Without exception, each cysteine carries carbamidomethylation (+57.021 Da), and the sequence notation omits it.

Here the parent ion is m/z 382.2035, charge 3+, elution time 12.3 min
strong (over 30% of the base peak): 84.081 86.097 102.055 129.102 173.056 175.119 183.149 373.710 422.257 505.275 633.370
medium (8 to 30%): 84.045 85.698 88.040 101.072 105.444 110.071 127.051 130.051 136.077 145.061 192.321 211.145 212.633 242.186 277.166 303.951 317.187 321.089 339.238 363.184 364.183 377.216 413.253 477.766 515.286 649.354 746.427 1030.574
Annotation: 422.257 (y7²⁺), 102.055 (imm. E), 633.370 (y5), 183.149 (PL-CO internal), 505.275 (y4), 84.081 (imm. K-NH3), 86.097 (imm. L/I), 173.056 (b2), 175.119 (y1), 317.187 (y5²⁺), 145.061 (a2), 88.040 (a1), 84.045 (imm. E-H2O), 377.216 (y3), 242.186 (LK internal), 211.145 (PL internal), 515.286 (y9²⁺), 477.766 (y8-H2O²⁺), 339.238 (PLK internal), 101.072 (imm. Q), 413.253 (y7-H2O²⁺)
Candidate: DGEPLKQTTR - very high
Modifications: none | Formula: C47H81N15O18 | Monoisotopic mass: 1143.5884 Da | Mass error: +0.2 ppm | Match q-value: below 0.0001 | Protein: Titin (Ttn, A2ASS6) | Position in protein: 26137-26146 | Protein's organism: Mus musculus | Measured neutral mass: 1143.589 Da | Order taken from the database: P4-L5

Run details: Sampled organism(s): Mus musculus. The digestion used trypsin. MS/MS on Q Exactive HF, fragmentation by HCD.